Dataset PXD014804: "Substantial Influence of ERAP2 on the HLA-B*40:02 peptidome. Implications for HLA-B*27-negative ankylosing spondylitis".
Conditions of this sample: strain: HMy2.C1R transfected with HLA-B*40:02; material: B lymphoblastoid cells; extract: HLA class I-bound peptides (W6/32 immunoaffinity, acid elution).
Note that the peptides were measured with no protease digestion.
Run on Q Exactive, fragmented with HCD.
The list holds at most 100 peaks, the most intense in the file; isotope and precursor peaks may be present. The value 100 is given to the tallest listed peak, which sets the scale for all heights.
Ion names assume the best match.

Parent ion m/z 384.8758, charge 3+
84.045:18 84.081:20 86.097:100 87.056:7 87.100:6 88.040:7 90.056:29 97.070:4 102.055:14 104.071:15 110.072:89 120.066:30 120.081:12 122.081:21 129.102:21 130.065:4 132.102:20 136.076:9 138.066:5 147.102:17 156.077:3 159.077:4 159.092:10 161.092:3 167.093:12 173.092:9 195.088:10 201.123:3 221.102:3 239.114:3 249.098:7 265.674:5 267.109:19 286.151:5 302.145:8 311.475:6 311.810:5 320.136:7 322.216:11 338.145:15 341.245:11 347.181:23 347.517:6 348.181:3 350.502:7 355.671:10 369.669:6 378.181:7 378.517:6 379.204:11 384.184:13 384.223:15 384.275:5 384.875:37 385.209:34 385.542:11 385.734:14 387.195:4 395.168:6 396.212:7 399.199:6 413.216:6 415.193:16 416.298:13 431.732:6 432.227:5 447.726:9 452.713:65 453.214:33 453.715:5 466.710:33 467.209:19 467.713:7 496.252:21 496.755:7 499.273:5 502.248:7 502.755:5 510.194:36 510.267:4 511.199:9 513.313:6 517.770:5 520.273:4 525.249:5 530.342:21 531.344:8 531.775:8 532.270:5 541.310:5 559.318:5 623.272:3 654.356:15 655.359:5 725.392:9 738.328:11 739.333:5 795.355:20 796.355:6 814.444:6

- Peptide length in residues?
  Peptide length = 9 residues.

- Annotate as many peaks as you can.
  132.102 y1+ +L | 416.298 y3+ +KR | 530.342 y4+ +N | 265.674 y4++ | 322.216 y5++ +L | 267.109 b2+ +HE | 395.168 b3+ +Q | 510.194 b4+ +D | 623.272 b5+ +L | 513.313 y4-NH3+ | 499.273 y8-H2O++ | 249.098 b2-H2O+ | 239.114 a2+ | 379.204 parent-NH3+++ | 384.875 parent+++ | 84.045 immonium E-H2O | 84.081 immonium K-NH3 | 86.097 immonium L/I | 87.056 immonium N | 88.040 immonium D | 102.055 immonium E | 110.072 immonium H | 87.100 immonium L/I 13C | 385.209 parent+++ 13C | 385.542 parent+++ 13C2 | 511.199 b4+ 13C | 531.344 y4+ 13C

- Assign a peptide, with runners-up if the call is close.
  1) HEQDLNKRL (firm, 99%)
Probably mixed in: REEWHGHVT (3+), giving 120.066 y1+ | 286.151 b2+ | 413.216 y4+ | 415.193 b3+ | 738.328 b5+ | 795.355 b6+